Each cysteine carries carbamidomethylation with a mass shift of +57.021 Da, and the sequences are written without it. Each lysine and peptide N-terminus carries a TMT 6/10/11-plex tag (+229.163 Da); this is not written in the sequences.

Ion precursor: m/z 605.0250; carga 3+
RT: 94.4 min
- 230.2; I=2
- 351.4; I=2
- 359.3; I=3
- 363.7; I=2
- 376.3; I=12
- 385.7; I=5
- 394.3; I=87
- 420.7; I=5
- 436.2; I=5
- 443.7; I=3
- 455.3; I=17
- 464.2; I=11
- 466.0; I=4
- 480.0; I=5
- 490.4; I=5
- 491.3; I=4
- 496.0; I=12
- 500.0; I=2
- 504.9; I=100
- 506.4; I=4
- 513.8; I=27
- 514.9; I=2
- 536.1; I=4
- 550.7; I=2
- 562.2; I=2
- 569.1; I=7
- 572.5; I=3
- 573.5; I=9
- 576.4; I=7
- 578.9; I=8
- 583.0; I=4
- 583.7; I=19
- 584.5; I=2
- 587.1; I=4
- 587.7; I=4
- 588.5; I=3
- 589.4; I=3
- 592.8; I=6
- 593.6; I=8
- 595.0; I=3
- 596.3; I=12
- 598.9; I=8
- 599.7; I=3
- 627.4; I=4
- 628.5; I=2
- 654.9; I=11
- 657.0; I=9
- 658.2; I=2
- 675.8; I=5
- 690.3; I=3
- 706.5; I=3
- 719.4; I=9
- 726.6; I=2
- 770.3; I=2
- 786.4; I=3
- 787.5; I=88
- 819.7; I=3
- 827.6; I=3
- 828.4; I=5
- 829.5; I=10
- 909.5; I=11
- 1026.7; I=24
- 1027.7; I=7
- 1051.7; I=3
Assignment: VALNVNSVPNAEK (prob. 0.99)
Mods: only the fixed ones; Calculated mass: 1812.0511 Da; Explained intensity: 65%; Cleavages seen: 7 of 12; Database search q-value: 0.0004; Protein: Ubiquitin-like domain-containing protein (PAPYR_2218, A0ABQ8UPV4); Position in protein: 152-164
Matched peaks:
- 230.2; I=2 unassigned
- 351.4; I=2 unassigned
- 359.3; I=3 y_1-NH3+
- 363.7; I=2 unassigned
- 376.3; I=12 y_1+
- 385.7; I=5 unassigned
- 394.3; I=87 y_5++
- 420.7; I=5 unassigned
- 436.2; I=5 unassigned
- 443.7; I=3 unassigned
- 455.3; I=17 b_7-H2O++
- 464.2; I=11 b_7++
- 466.0; I=4 unassigned
- 480.0; I=5 unassigned
- 490.4; I=5 unassigned
- 491.3; I=4 unassigned
- 496.0; I=12 unassigned
- 500.0; I=2 unassigned
- 504.9; I=100 b_8-H2O++
- 506.4; I=4 unassigned
- 513.8; I=27 b_8++
- 514.9; I=2 unassigned
- 536.1; I=4 unassigned
- 550.7; I=2 unassigned
- 562.2; I=2 unassigned
- 569.1; I=7 unassigned
- 572.5; I=3 unassigned
- 573.5; I=9 unassigned
- 576.4; I=7 y_3+
- 578.9; I=8 unassigned
- 583.0; I=4 unassigned
- 583.7; I=19 unassigned
- 584.5; I=2 unassigned
- 587.1; I=4 unassigned
- 587.7; I=4 unassigned
- 588.5; I=3 unassigned
- 589.4; I=3 unassigned
- 592.8; I=6 unassigned
- 593.6; I=8 unassigned
- 595.0; I=3 unassigned
- 596.3; I=12 unassigned
- 598.9; I=8 unassigned
- 599.7; I=3 unassigned
- 627.4; I=4 b_4+
- 628.5; I=2 unassigned
- 654.9; I=11 b_11++
- 657.0; I=9 unassigned
- 658.2; I=2 unassigned
- 675.8; I=5 unassigned
- 690.3; I=3 unassigned
- 706.5; I=3 unassigned
- 719.4; I=9 b_12++
- 726.6; I=2 b_5+
- 770.3; I=2 unassigned
- 786.4; I=3 unassigned
- 787.5; I=88 y_5+
- 819.7; I=3 unassigned
- 827.6; I=3 unassigned
- 828.4; I=5 unassigned
- 829.5; I=10 unassigned
- 909.5; I=11 b_7-H2O+
- 1026.7; I=24 b_8+
- 1027.7; I=7 b_8+ isotope
- 1051.7; I=3 unassigned

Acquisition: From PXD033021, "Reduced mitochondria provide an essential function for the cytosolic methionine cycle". Species: Paratrimastix pyriformis. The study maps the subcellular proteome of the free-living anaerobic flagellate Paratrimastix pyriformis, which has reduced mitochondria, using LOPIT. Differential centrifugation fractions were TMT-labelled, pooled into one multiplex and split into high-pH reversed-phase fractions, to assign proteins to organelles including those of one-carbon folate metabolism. Proteins were cut into peptides with trypsin. The measurements used Orbitrap Fusion as the mass spectrometer and CID for fragmentation. Fragment masses are of low resolution, good to about 0.5 m/z.